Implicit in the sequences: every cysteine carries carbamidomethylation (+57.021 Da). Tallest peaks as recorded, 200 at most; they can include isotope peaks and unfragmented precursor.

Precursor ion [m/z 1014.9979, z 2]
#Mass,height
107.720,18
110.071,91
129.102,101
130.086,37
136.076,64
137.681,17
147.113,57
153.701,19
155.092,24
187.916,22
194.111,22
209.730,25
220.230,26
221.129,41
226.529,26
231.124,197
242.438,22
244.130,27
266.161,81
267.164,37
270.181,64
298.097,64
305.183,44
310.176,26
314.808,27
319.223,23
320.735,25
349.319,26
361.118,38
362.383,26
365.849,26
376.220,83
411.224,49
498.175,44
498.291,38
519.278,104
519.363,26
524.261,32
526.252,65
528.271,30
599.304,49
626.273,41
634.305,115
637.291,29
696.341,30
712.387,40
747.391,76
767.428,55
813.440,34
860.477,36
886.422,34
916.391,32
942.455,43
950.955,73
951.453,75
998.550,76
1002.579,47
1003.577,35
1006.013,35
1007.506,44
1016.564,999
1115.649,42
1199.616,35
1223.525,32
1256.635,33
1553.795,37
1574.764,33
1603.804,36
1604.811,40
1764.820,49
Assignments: {"147.113": "y1", "310.176": "y2", "411.224": "y3", "526.252": "y4", "767.428": "y6", "1603.804": "y13", "950.955": "y15++", "266.161": "b2", "626.273": "b5", "886.422": "b7", "129.102": "y1-H2O", "130.086": "y1-NH3", "361.118": "int(CAE)", "498.175": "int(HCAE)", "110.071": "imm. H", "136.076": "imm. Y", "951.453": "y15++ iso1", "1604.811": "y13 iso1"}
Peptide: KHCAEFLNFDKLDTYK
ID confidence: secure
Molecular formula: C92H137N23O27S
Error: +1.8 ppm
Explained intensity: 24%
Cleavages seen: 10 of 15
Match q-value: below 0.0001
Observed mass: 2027.981 Da
Order not shown by the fragments: A4-E5, F6-L7, N8-D10, K11-L12

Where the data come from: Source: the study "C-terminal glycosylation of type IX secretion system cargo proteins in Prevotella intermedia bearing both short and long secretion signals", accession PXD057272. The biological material was derived from Prevotella intermedia ATCC 25611 = DSM 20706. Sample conditions: strain: ATCC 25611; medium: brain-heart infusion and tryptic soy broth with hemin, vitamin K and cysteine; time: 24 h growth. The enzyme used for digestion was trypsin. The data come from Orbitrap Fusion Lumos.